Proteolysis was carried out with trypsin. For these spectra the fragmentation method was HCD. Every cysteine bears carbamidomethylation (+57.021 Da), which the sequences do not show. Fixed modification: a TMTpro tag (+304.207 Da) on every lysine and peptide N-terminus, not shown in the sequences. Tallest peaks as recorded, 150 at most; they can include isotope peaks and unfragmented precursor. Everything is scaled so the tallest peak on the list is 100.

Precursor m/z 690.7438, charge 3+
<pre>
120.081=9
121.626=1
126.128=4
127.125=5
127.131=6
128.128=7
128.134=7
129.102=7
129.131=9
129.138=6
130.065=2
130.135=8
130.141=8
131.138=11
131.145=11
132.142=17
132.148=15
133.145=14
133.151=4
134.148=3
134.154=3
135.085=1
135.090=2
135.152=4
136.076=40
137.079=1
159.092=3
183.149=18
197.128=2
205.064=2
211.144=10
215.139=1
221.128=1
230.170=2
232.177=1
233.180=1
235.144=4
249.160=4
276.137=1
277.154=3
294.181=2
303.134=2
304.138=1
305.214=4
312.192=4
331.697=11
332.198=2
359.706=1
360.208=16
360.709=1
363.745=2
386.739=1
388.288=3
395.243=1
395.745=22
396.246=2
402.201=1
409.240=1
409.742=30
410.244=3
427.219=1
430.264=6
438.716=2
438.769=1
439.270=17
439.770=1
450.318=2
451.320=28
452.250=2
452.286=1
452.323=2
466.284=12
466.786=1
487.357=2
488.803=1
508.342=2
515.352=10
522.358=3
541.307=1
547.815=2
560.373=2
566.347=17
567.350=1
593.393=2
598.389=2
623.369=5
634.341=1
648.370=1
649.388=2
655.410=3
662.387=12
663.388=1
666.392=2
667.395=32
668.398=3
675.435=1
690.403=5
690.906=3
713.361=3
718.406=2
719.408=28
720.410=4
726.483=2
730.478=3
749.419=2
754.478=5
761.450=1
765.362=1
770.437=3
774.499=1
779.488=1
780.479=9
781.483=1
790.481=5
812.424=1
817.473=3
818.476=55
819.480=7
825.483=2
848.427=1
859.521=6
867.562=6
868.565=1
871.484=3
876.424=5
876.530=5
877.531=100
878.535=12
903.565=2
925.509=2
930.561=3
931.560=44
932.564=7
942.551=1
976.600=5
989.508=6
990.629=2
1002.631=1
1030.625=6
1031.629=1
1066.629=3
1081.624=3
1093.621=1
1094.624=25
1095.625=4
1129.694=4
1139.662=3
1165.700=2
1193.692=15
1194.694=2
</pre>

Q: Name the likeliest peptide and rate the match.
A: PLM(+15.99)GVIYVPLTDK (prob. 98%)

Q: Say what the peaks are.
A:
451.320 → y1 +K
566.347 → y2 +D
667.395 → y3 +T
780.479 → y4 +L
877.531 → y5 +P
439.270 → y5²⁺
976.600 → y6 +V
488.803 → y6²⁺
1139.662 → y7 +Y
515.352 → b2 +PL
662.387 → b3 +M(+15.99)
719.408 → b4 +G
818.476 → b5 +V
931.560 → b6 +I
1094.624 → b7 +Y
1193.692 → b8 +V
649.388 → y3-H2O
859.521 → y5-H2O
430.264 → y5-H2O²⁺
598.389 → b3-CH4SO
655.410 → b4-CH4SO
754.478 → b5-CH4SO
867.562 → b6-CH4SO
1030.625 → b7-CH4SO
1129.694 → b8-CH4SO
487.357 → a2
790.481 → a5
903.565 → a6
1066.629 → a7
1165.700 → a8
183.149 → internal PL-CO
197.128 → internal VP
205.064 → internal M(+15.99)G
211.144 → internal PL
215.139 → internal LT
249.160 → internal IY-CO
277.154 → internal IY
294.181 → internal PLT-H2O
312.192 → internal PLT
427.219 → internal PLTD
136.076 → immonium Y
305.214 → cleaved tag
126.128 → reporter
127.125 → reporter
127.131 → reporter
128.128 → reporter
128.134 → reporter
129.131 → reporter
129.138 → reporter
130.135 → reporter
130.141 → reporter
131.138 → reporter
131.145 → reporter
132.142 → reporter
132.148 → reporter
133.145 → reporter
133.151 → reporter
134.148 → reporter
134.154 → reporter
135.152 → reporter
137.079 → immonium Y M+1
439.770 → y5²⁺ M+1
452.323 → y1 M+1
567.350 → y2 M+1
663.388 → b3 M+1
668.398 → y3 M+1
720.410 → b4 M+1
781.483 → y4 M+1
819.480 → b5 M+1
868.565 → b6-CH4SO M+1
878.535 → y5 M+1
932.564 → b6 M+1
1031.629 → b7-CH4SO M+1
1095.625 → b7 M+1
1194.694 → b8 M+1

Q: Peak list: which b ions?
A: b2, b3, b4, b5, b6, b7 and b8.

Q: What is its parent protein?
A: Protein-L-isoaspartate(D-aspartate) O-methyltransferase (Pcmt1, P23506), residues 207 to 219.

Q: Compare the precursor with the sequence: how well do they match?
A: By calculation the m/z is 690.7437, which means an error of +0.2 ppm.

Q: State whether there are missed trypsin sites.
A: No missed cleavages.